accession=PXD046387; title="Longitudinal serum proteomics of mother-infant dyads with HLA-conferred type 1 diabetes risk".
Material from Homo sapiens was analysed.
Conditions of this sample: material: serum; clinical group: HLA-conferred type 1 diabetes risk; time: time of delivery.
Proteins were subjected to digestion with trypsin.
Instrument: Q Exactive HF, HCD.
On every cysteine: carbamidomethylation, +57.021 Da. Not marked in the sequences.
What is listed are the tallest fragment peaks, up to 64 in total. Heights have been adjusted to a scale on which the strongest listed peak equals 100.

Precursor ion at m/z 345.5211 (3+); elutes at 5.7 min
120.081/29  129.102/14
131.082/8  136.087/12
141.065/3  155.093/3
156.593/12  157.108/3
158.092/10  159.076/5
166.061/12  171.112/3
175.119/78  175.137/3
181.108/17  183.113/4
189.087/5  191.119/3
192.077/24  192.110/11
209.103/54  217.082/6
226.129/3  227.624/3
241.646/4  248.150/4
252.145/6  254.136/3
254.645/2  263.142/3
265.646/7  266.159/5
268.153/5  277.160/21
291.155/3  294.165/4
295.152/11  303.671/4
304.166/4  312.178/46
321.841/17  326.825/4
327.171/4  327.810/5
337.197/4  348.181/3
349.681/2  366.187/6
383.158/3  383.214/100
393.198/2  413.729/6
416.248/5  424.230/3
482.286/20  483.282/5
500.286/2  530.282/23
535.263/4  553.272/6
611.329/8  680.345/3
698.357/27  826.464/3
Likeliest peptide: AHKSEVAHR - confident
Calculated mass: 1033.5417 Da | Precursor error: -0.2 ppm | Matched intensity: 66% | Backbone bonds with an ion: 8 of 8 | Taxon: Homo sapiens | Termini: one end was not made by the enzyme
Peak identities: 175.12 is y1, 312.18 is y2, 156.59 is y2²⁺, 383.21 is y3, 192.11 is y3²⁺, 482.29 is y4, 241.65 is y4²⁺, 611.33 is y5, 698.36 is y6, 349.68 is y6²⁺, 413.73 is y7²⁺, 321.84 is y8³⁺, 209.10 is b2, 337.20 is b3, 424.23 is b4, 553.27 is b5, 157.11 is y1-H2O, 158.09 is y1-NH3, 294.17 is y2-H2O, 295.15 is y2-NH3, 366.19 is y3-NH3, 680.35 is y6-H2O, 535.26 is b5-H2O, 181.11 is a2, 171.11 is int VA, 189.09 is int SE-CO, 217.08 is int SE, 266.16 is int HK